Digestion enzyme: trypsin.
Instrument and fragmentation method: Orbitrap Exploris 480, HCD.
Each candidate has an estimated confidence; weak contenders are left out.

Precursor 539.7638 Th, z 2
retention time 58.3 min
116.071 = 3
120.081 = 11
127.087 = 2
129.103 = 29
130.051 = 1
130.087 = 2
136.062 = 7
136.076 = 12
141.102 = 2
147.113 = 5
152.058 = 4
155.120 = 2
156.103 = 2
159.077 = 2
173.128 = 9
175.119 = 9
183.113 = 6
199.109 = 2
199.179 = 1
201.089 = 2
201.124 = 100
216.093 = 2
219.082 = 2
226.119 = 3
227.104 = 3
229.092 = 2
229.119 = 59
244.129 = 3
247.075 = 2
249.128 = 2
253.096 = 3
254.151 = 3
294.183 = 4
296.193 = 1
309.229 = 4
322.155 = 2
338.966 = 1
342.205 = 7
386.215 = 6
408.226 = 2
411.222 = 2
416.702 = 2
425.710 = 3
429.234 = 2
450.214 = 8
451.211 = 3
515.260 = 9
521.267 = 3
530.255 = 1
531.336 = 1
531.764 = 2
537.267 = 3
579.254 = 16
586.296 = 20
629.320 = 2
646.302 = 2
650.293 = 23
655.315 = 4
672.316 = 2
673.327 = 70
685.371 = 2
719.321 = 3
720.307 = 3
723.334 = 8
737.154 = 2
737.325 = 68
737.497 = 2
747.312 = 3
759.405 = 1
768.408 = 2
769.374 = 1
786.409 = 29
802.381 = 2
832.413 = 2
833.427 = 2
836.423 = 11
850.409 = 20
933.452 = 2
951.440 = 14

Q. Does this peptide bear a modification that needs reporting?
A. Yes, oxidation on M8.

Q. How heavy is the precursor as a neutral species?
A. Result 1077.513 Da; calc: (m/z − 1.00728) × 2.

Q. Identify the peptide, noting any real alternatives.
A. DLLSAEQM(ox)R (prob. 99%)

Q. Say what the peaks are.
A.
159.08 → int SA
175.12 → y1
201.09 → int AE
201.12 → a2
229.12 → b2
322.16 → y2
342.21 → b3
386.22 → y3-CH4SO
411.22 → b4-H2O
416.70 → y7-H2O^2+
425.71 → y7^2+
429.23 → b4
450.21 → y3
515.26 → y4-CH4SO
579.25 → y4
586.30 → y5-CH4SO
629.32 → b6
650.29 → y5
673.33 → y6-CH4SO
719.32 → y6-H2O
720.31 → y6-NH3
737.33 → y6
786.41 → y7-CH4SO
850.41 → y7

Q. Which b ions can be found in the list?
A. b2, b3, b4 and b6.